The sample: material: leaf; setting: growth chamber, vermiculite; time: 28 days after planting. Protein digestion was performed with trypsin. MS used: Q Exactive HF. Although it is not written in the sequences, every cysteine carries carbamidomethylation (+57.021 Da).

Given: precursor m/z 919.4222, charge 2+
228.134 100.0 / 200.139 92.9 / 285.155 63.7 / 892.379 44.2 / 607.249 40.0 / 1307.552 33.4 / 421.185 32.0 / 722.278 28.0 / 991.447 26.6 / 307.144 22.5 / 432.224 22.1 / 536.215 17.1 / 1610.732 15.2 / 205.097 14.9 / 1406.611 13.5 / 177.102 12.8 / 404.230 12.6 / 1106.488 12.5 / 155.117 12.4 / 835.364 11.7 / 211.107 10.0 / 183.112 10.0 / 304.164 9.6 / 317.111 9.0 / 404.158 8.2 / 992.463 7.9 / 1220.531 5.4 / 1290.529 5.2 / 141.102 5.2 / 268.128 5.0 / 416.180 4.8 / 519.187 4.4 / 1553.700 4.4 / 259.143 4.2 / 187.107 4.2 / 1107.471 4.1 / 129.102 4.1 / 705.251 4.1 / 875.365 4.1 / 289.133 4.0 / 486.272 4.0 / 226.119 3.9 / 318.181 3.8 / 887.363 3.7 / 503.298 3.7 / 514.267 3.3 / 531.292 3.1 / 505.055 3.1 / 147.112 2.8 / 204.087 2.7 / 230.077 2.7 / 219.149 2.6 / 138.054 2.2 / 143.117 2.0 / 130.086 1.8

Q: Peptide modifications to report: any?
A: Nope.

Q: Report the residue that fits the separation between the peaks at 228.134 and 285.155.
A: Gap of 57.021 observed, consistent with residue mass 57.021 for glycine (G).

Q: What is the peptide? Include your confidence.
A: NIGFVSNDVGLDADNCK
Probability correct: 99%
Next best: nothing close

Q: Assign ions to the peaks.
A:
| m/z | ion |
|---|---|
| 129.102 | y1-18 |
| 130.086 | y1-17 |
| 147.112 | y1 |
| 177.102 | GF-28 internal |
| 187.107 | VS internal |
| 200.139 | a2 |
| 205.097 | GF internal |
| 211.107 | b2-17 |
| 228.134 | b2 |
| 230.077 | ND internal |
| 268.128 | b3-17 |
| 285.155 | b3 |
| 289.133 | y2-18 |
| 304.164 | GFV internal |
| 307.144 | y2 |
| 317.111 | SND internal |
| 318.181 | IGF internal |
| 404.158 | y3-17 |
| 404.230 | a4 |
| 416.180 | VSND internal |
| 421.185 | y3 |
| 432.224 | b4 |
| 503.298 | a5 |
| 514.267 | b5-17 |
| 519.187 | y4-17 |
| 531.292 | b5 |
| 536.215 | y4 |
| 607.249 | y5 |
| 705.251 | y6-17 |
| 722.278 | y6 |
| 835.364 | y7 |
| 875.365 | y8-17 |
| 892.379 | y8 |
| 991.447 | y9 |
| 1106.488 | y10 |
| 1220.531 | y11 |
| 1290.529 | y12-17 |
| 1307.552 | y12 |
| 1406.611 | y13 |
| 1553.700 | y14 |
| 1610.732 | y15 |

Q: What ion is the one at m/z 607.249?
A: m/z 607.249 is assigned as y5, that is, the last 5 residues (ADNCK), charge 1+.

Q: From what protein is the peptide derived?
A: S-adenosylmethionine synthase (LOC100799139, I1MRW7), residues 76 to 92; the same sequence is also encoded elsewhere (other genes: 3).

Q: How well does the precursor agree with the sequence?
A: theoretical_mz=919.4229; error=-0.8 ppm.